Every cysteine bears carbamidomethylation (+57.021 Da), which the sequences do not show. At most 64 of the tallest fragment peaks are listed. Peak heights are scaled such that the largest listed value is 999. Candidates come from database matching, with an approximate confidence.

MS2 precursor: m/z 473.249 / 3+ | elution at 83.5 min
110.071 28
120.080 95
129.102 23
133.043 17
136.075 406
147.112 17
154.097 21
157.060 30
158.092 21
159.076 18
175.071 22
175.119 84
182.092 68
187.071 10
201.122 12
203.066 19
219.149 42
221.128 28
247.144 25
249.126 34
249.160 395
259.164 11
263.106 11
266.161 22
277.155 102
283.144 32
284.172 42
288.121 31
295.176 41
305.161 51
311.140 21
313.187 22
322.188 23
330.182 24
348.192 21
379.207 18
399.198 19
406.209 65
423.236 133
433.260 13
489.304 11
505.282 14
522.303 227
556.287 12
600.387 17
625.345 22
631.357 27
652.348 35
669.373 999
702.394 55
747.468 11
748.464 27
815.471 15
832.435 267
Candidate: SDTGELIASFIHK
Probability: 0.90
Alternative assignments: none close
Chemical formula: C63H100N16O21 | Explained intensity: 9% | Bonds covered: 6 of 12 | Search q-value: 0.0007 | Neutral mass: 1416.725 Da
Marked peaks:
110.07  immonium H
120.08  immonium F
129.10  y1-H2O
147.11  y1
175.07  a2
203.07  b2
266.16  y2-H2O
284.17  y2
631.36  y5
702.39  y6
815.47  y7

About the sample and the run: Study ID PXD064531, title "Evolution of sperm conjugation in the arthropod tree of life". Sample details: organism: Cuerna striata; material: spermatostyles (pooled from several males); extract: SDS-PAGE gel slice, in-gel tryptic digest; fraction: gel slice 3. Digestion protease: trypsin. The instrument was Orbitrap Fusion Lumos.